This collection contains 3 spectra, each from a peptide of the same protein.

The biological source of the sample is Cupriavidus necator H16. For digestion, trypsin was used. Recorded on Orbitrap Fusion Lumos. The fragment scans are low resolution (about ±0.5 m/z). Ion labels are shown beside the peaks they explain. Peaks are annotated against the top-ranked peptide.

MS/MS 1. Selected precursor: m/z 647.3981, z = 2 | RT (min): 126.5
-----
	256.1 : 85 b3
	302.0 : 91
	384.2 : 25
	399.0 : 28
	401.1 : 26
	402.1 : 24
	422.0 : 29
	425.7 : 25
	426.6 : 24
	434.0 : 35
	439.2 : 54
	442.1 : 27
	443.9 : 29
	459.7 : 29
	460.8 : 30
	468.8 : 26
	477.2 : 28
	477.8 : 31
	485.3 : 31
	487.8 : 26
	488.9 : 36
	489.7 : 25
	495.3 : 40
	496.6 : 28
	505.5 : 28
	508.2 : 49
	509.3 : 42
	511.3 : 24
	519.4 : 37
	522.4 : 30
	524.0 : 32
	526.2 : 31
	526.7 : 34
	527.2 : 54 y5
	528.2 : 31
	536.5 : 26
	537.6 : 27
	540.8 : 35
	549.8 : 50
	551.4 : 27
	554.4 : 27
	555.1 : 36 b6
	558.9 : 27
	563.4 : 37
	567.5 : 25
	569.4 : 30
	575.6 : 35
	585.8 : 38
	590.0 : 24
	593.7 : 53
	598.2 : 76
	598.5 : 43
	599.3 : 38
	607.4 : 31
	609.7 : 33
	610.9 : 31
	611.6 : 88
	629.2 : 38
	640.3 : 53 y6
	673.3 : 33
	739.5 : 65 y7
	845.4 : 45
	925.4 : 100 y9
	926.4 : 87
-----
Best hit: AALIDAVIPAAIR
Match confidence: 99%

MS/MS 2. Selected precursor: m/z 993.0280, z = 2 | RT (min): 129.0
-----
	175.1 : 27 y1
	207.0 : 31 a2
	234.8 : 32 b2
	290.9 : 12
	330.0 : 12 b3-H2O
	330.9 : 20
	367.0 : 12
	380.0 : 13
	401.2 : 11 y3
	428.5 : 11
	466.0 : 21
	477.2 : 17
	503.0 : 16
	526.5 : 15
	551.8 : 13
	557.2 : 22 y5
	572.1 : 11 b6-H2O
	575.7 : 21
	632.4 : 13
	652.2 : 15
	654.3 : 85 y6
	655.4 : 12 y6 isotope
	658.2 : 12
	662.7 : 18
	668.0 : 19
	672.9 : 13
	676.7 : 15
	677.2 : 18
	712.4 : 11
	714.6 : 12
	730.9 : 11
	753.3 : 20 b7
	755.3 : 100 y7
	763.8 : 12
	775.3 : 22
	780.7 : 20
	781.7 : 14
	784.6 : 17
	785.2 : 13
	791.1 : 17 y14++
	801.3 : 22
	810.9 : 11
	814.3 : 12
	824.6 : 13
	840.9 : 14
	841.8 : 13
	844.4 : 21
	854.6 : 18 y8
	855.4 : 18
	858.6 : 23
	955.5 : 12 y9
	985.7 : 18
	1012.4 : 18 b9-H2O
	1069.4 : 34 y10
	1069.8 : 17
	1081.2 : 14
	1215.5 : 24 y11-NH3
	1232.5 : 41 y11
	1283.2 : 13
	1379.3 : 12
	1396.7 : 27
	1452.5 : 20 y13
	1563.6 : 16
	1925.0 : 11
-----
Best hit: SFIGQGYYNTVTPGVILR
Match confidence: 99%

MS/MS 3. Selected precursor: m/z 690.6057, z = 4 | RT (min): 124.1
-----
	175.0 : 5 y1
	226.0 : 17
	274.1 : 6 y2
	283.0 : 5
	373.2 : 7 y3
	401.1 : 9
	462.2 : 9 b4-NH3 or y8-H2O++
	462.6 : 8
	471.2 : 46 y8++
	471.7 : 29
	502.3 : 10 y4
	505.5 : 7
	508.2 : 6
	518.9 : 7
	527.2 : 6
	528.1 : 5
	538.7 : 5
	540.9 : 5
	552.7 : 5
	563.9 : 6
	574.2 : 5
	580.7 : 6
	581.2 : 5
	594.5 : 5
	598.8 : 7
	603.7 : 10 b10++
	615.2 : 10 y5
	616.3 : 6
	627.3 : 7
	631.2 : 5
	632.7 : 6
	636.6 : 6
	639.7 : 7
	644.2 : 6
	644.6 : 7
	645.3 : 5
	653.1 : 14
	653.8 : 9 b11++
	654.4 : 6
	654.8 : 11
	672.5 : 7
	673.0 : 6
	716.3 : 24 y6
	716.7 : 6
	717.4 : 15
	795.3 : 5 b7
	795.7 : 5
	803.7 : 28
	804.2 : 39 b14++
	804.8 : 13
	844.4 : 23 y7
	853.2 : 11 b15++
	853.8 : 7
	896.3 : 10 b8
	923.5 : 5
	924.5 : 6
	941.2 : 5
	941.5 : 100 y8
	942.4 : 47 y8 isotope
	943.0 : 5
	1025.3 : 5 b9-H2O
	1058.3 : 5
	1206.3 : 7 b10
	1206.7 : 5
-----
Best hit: VNKHDSNTFYVADDVLPQTLEVVR
Match confidence: 99%

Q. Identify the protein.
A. Glycine dehydrogenase (decarboxylating) (gcvP, Q0K5P3).

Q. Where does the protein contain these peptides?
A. AALIDAVIPAAIR (51-63), SFIGQGYYNTVTPGVILR (98-115), VNKHDSNTFYVADDVLPQTLEVVR (179-202).

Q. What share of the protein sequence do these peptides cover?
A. Covered: 55 of 976 residues = 6%.